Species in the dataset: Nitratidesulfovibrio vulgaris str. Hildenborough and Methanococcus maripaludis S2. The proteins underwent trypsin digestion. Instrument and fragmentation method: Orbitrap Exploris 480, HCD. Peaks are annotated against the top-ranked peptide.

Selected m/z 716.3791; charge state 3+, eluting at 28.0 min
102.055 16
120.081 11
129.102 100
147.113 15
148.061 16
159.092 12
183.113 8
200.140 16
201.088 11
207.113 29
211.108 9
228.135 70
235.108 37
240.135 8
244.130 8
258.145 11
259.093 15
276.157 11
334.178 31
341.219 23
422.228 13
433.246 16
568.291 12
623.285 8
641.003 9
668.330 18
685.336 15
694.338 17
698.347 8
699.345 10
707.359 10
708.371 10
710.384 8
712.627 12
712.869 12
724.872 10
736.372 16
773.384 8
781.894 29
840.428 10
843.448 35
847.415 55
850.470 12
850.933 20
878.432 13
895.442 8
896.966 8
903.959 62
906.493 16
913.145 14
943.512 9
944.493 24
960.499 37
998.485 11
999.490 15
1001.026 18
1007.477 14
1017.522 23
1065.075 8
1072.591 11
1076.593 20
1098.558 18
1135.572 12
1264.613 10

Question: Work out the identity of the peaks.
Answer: 878.43 (y8), 1007.48 (y9), 1135.57 (y10), 568.29 (y10(2+)), 1264.61 (y11), 668.33 (y12(2+)), 724.87 (y13(2+)), 781.89 (y14(2+)), 847.42 (y15(2+)), 903.96 (y16(2+)), 960.50 (y17(2+)), 1017.52 (y18(2+)), 228.14 (b2), 341.22 (b3), 895.44 (y16-NH3(2+)), 211.11 (b2-NH3), 200.14 (a2), 102.06 (imm E)

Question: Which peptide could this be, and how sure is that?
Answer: {"INILMNLAEKESNSGKTER": "very high, 99%"}

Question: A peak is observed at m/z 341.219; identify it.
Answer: m/z 341.219 is b3: the first 3 residues (INI), charge 1+.